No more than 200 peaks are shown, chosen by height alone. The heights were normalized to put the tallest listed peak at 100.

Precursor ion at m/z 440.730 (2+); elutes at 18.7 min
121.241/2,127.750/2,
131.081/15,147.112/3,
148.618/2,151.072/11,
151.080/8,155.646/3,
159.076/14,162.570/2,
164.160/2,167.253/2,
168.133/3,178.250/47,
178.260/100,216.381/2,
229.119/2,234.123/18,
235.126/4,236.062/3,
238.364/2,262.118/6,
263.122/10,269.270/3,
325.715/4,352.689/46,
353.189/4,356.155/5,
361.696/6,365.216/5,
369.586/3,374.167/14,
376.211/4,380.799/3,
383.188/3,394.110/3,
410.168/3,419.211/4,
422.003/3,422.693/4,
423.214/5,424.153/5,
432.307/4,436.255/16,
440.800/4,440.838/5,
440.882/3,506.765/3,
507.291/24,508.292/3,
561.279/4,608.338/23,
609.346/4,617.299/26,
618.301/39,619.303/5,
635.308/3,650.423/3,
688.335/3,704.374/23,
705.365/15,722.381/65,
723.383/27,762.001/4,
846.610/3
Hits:
* SANTAAFAK [very strong, 99%]
Modified residues: none
Elemental formula: C38H61N11O13
Calculated monoisotopic mass: 879.4450 Da
Intensity explained: 42%
Neutral mass: 879.445 Da
Peak assignments: 131.081 [a2], 147.112 [y1], 159.076 [b2], 352.689 [y7-H2O++], 353.189 [y7-H2O++ isotope], 356.155 [b4-H2O], 361.696 [y7++], 365.216 [y3], 374.167 [b4], 436.255 [y4], 507.291 [y5], 508.292 [y5 isotope], 608.338 [y6], 609.346 [y6 isotope], 704.374 [y7-H2O], 722.381 [y7], 723.383 [y7 isotope]

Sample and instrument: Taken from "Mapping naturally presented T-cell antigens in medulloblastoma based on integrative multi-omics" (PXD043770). The material is from Homo sapiens. Sample conditions: material: brain tumor tissue; clinical group: medulloblastoma; extract: HLA class I immunoprecipitation (W6/32). No protease was added before measurement. Fragmentation was carried out by CID, with Orbitrap Fusion Lumos as the instrument.